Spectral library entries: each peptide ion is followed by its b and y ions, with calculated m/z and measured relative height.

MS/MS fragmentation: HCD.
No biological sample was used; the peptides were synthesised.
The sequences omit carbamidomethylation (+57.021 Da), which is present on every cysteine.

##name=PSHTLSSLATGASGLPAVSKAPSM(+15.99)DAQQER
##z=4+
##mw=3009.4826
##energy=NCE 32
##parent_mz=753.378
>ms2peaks
{815.896, 100.0} "y15^2+";
{1077.463, 65.0} "y9";
{1148.500, 35.0} "y10";
{544.267, 31.0} "y15^3+";
{631.316, 18.0} "y5";
{682.317, 18.0} "y12^2+";
{894.468, 18.0} "b9";
{731.851, 16.0} "y13^2+";
{767.370, 15.0} "y14^2+";
{1267.628, 13.0} "b14";
{823.431, 11.0} "b8";
{526.772, 10.0} "b11^2+";
{710.347, 10.0} "b7";
{1363.627, 10.0} "y12";
{539.235, 8.0} "y9^2+";
{638.801, 8.0} "y11^2+";
{900.949, 8.0} "y17^2+";
{944.465, 8.0} "y18^2+";
{412.219, 7.0} "b8^2+";
{562.291, 7.0} "b12^2+";
{634.318, 7.0} "b14^2+";
{1052.537, 7.0} "b11";
{1276.595, 7.0} "y11";
{1380.712, 7.0} "b15";
{447.738, 6.0} "b9^2+";
{498.261, 6.0} "b10^2+";
{995.516, 6.0} "b10";
{1008.494, 6.0} "y20^2+";
{1123.574, 6.0} "b12";
{175.119, 5.0} "y1";
{423.199, 5.0} "b4";
{574.754, 5.0} "y10^2+";
{623.315, 5.0} "b6";
{746.343, 5.0} "y6";
{824.439, 5.0} "b18^2+";
{872.438, 5.0} "y16^2+";
{432.220, 4.0} "y3";
{560.279, 4.0} "y4";
{212.103, 3.0} "b4^2+";
{980.410, 3.0} "y8";
{185.092, 2.0} "b2";
{322.151, 2.0} "b3";
{355.677, 2.0} "b7^2+";
{605.807, 2.0} "b13^2+";
{690.859, 2.0} "b15^2+";
{774.904, 2.0} "b17^2+";
{893.378, 2.0} "y7";
{979.984, 2.0} "y19^2+";
{1210.606, 2.0} "b13";
{304.162, 1.0} "y2";
{1059.018, 1.0} "y21^2+";
{1630.785, 1.0} "y15"
$$$$

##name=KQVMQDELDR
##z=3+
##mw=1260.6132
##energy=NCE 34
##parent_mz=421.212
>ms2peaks
{175.119, 100.0} "y1";
{403.230, 81.0} "y3";
{356.229, 54.0} "b3";
{290.146, 53.0} "y2";
{647.299, 46.0} "y5";
{532.273, 39.0} "y4";
{487.270, 33.0} "b4";
{257.161, 12.0} "b2";
{730.355, 9.0} "b6";
{615.328, 4.0} "b5";
{775.358, 4.0} "y6";
{202.119, 3.0} "y3^2+";
{308.168, 1.0} "b5^2+";
{859.398, 1.0} "b7"
$$$$

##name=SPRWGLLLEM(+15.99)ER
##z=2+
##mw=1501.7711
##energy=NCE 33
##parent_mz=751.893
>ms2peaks
{175.119, 100.0} "y1";
{1052.589, 66.0} "b9";
{341.193, 49.0} "b3";
{923.546, 37.0} "b8";
{810.462, 33.0} "b7";
{451.197, 24.0} "y3";
{1162.593, 24.0} "y9";
{659.850, 23.0} "y10^2+";
{697.378, 21.0} "b6";
{185.092, 16.0} "b2";
{304.162, 16.0} "y2";
{976.513, 16.0} "y8";
{806.408, 13.0} "y6";
{693.324, 10.0} "y5";
{1328.667, 9.0} "b11";
{527.273, 5.0} "b4";
{580.240, 4.0} "y4";
{584.294, 4.0} "b5";
{708.377, 4.0} "y11^2+";
{919.492, 4.0} "y7";
{405.735, 3.0} "b7^2+";
{462.277, 3.0} "b8^2+";
{526.798, 3.0} "b9^2+";
{664.837, 3.0} "b11^2+";
{1199.624, 3.0} "b10"
$$$$

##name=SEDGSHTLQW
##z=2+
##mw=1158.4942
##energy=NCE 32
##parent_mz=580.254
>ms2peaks
{205.097, 100.0} "y1";
{217.082, 60.0} "b2";
{955.412, 57.0} "b9";
{827.353, 37.0} "b8";
{714.269, 35.0} "b7";
{943.427, 26.0} "y8";
{613.221, 10.0} "b6";
{333.156, 8.0} "y2";
{332.109, 4.0} "b3"
$$$$

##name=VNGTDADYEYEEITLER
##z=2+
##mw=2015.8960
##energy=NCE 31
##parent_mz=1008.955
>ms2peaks
{1052.526, 100.0} "y8";
{1181.568, 84.0} "y9";
{1344.632, 76.0} "y10";
{518.293, 55.0} "y4";
{889.463, 53.0} "y7";
{1459.659, 48.0} "y11";
{760.420, 42.0} "y6";
{214.119, 29.0} "b2";
{631.377, 24.0} "y5";
{1530.696, 24.0} "y12";
{175.119, 21.0} "y1";
{304.162, 20.0} "y2";
{271.140, 18.0} "b3";
{417.246, 17.0} "y3";
{1645.723, 14.0} "y13";
{673.279, 10.0} "b7";
{372.188, 6.0} "b4";
{487.215, 5.0} "b5";
{136.074, 3.0} "Y immonium";
{965.385, 3.0} "b9";
{1803.792, 3.0} "y15"
$$$$

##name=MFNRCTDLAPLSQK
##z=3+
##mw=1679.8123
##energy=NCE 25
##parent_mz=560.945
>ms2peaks
{572.340, 100.0} "y5";
{286.674, 43.0} "y5^2+";
{701.859, 31.0} "y12^2+";
{775.393, 31.0} "y13^2+";
{463.186, 29.0} "b7^2+";
{643.377, 24.0} "y6";
{925.365, 23.0} "b7";
{519.728, 15.0} "b8^2+";
{1109.487, 14.0} "b9";
{756.461, 10.0} "y7";
{555.247, 9.0} "b9^2+";
{362.203, 8.0} "y3";
{1038.450, 8.0} "b8";
{322.192, 7.0} "y6^2+";
{279.116, 5.0} "b2";
{475.287, 5.0} "y4";
{871.488, 5.0} "y8";
{147.113, 2.0} "y1";
{275.171, 2.0} "y2";
{549.260, 2.0} "b4";
{644.838, 2.0} "y11^2+";
{810.339, 2.0} "b6";
{405.673, 1.0} "b6^2+";
{709.291, 1.0} "b5"
$$$$

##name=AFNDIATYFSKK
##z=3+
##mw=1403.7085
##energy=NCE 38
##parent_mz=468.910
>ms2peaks
{844.456, 100.0} "y7";
{509.308, 94.2} "y4";
{362.240, 87.0} "y3";
{773.419, 63.8} "y6";
{672.372, 60.9} "y5";
{219.113, 52.2} "b2";
{275.208, 49.3} "y2";
{448.183, 34.8} "b4";
{147.113, 29.0} "y1";
{957.540, 21.7} "y8";
{333.156, 8.7} "b3";
{1072.567, 8.7} "y9";
{387.213, 7.2} "y6^2+";
{422.732, 7.2} "y7^2+";
{336.689, 5.8} "y5^2+";
{255.158, 4.3} "y4^2+";
{479.274, 2.9} "y8^2+";
{561.267, 2.9} "b5";
{1186.610, 2.9} "y10";
{593.809, 1.4} "y10^2+";
{632.304, 1.4} "b6"
$$$$

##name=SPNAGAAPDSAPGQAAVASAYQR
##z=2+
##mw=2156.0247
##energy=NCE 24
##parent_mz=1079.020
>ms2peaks
{1588.771, 100.0} "y16";
{569.268, 80.0} "b7";
{1218.623, 70.0} "y12";
{939.417, 35.0} "b11";
{498.231, 25.0} "b6";
{695.347, 25.0} "y6";
{1659.808, 20.0} "y17";
{624.310, 15.0} "y5";
{1376.692, 15.0} "y14";
{370.172, 10.0} "b4";
{466.241, 10.0} "y3";
{781.348, 10.0} "b9";
{794.889, 10.0} "y16^2+";
{830.408, 10.0} "y17^2+";
{865.453, 10.0} "y8";
{936.490, 10.0} "y9";
{986.977, 10.0} "y21^2+";
{1289.660, 10.0} "y13";
{794.416, 5.0} "y7";
{1035.504, 5.0} "y22^2+";
{1292.587, 5.0} "b15";
{1462.692, 5.0} "b17";
{1787.867, 5.0} "y19"
$$$$